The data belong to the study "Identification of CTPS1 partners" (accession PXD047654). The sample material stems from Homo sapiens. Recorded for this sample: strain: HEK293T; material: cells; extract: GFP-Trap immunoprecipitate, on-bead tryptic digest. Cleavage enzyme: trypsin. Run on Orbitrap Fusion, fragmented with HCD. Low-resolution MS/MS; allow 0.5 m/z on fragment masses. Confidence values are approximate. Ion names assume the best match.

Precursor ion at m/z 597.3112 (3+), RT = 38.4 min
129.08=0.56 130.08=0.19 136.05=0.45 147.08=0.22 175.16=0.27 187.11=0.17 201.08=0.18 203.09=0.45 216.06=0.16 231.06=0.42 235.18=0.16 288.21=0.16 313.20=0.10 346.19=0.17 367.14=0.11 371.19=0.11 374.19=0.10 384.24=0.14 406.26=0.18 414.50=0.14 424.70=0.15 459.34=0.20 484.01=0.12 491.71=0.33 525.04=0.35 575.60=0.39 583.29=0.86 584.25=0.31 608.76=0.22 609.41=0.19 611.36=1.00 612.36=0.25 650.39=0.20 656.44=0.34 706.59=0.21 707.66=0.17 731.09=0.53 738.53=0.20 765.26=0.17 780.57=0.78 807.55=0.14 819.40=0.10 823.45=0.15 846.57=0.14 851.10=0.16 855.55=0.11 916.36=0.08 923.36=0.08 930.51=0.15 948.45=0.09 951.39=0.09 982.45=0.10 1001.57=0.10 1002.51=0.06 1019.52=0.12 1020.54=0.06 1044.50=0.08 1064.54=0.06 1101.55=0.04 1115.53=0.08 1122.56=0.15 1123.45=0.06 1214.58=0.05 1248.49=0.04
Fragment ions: 147.08 y1 +K, 346.19 y3 +AQ, 459.34 y4 +L, 930.51 y8, 1001.57 y9 +A, 608.76 y11++ +SQ, 731.09 y13++ +DE, 780.57 y14++ +V, 231.06 b2 +TE, 129.08 y1-H2O, 203.09 a2, 1002.51 y9 M+1
Sequences that fit:
  TEVDESQATKEILAQK 99%
Modified residues: none
Molecular formula: C75H128N20O30
Precursor error: +0.7 ppm
Backbone bonds with an ion: 8 of 15
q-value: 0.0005
Protein's organism: Homo sapiens
Measured neutral mass: 1788.912 Da
Residues the ladder does not order: T1-E2, D4-E5, S6-Q7, T9-I12, A14-Q15